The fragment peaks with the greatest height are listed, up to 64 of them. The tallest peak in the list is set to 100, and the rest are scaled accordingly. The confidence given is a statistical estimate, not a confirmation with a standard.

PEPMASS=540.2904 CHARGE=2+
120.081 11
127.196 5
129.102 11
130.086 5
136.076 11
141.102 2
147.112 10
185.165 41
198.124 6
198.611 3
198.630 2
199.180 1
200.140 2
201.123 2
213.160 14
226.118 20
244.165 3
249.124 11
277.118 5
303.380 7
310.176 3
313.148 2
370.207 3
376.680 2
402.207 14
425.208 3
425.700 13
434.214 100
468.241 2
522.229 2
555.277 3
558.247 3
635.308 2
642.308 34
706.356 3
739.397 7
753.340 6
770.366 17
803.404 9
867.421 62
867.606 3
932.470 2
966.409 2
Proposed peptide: IVPQSSSAYK, probability 0.99
Calculated monoisotopic mass: 1078.5659 Da
Matched intensity: 78%
Cleavages seen: 7 of 9
Residues the ladder does not order: I1-V2, S7-A8
Annotated peaks:
ion	m/z
y1-H2O	129.102
y1-NH3	130.086
immonium Y	136.076
y1	147.112
a2	185.165
int PQ-CO	198.124
b2	213.160
int PQ	226.118
y2	310.176
y6-NH3²⁺	313.148
y7-H2O²⁺	376.680
y8-H2O²⁺	425.208
y8-NH3²⁺	425.700
y8²⁺	434.214
y4	468.241
y5	555.277
y6	642.308
y7-NH3	753.340
y7	770.366
y8	867.421

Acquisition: Enzymatic digestion was performed using trypsin. Precursor fragmentation: HCD.